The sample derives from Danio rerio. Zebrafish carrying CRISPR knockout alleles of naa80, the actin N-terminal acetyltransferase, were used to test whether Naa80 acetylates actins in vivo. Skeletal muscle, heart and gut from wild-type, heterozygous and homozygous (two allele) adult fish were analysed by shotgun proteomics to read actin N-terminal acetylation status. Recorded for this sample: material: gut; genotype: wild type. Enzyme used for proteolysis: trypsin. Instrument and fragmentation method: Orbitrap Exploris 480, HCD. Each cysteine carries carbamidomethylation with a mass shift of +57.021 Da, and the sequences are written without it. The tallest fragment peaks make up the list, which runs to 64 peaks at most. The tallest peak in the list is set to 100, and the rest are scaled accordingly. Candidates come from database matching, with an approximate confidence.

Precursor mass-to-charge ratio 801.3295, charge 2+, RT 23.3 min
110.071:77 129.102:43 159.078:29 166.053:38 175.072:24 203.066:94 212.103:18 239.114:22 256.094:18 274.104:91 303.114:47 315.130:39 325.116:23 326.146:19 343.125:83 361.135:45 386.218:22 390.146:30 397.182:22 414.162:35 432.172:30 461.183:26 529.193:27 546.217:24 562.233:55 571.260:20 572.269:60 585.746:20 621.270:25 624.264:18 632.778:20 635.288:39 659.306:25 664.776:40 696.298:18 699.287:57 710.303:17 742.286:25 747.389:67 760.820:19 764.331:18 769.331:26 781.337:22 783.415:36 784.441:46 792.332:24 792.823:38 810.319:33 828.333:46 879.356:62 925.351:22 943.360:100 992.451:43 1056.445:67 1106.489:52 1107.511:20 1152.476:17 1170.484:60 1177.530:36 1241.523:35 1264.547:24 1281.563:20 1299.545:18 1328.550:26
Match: SDASANLDEHTASHM(ox)
Probability correct: 99%
Precursor error: +1.3 ppm
Share of listed intensity explained: 76%
Cleavages seen: 13 of 14
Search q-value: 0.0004
Measured neutral mass: 1600.644 Da
Interpreted peaks:
Imm-H: 110.07
int. AS: 159.08
y1: 166.05
a2: 175.07
b2: 203.07
y2-CH4SO: 239.11
b3-H2O: 256.09
b3: 274.10
y2: 303.11
y3-CH4SO: 326.15
b4-H2O: 343.13
b4: 361.14
y3: 390.15
y4-CH4SO: 397.18
b5-H2O: 414.16
b5: 432.17
y4: 461.18
b6-NH3: 529.19
b6: 546.22
y5: 562.23
y10++: 585.75
y11++: 621.27
y12-CH4SO++: 632.78
y6-CH4SO: 635.29
b7: 659.31
y12++: 664.78
y6: 699.29
y7-CH4SO: 764.33
precursor-CH4SO++: 769.33
precursor-H2O++: 792.33
precursor-NH3++: 792.82
y7-H2O: 810.32
y7: 828.33
y8-CH4SO: 879.36
y8-H2O: 925.35
y8: 943.36
y9-CH4SO: 992.45
y9: 1056.45
y10-CH4SO: 1106.49
y10-H2O: 1152.48
y10: 1170.48
y11-CH4SO: 1177.53
y11: 1241.52
b13: 1299.55
y12: 1328.55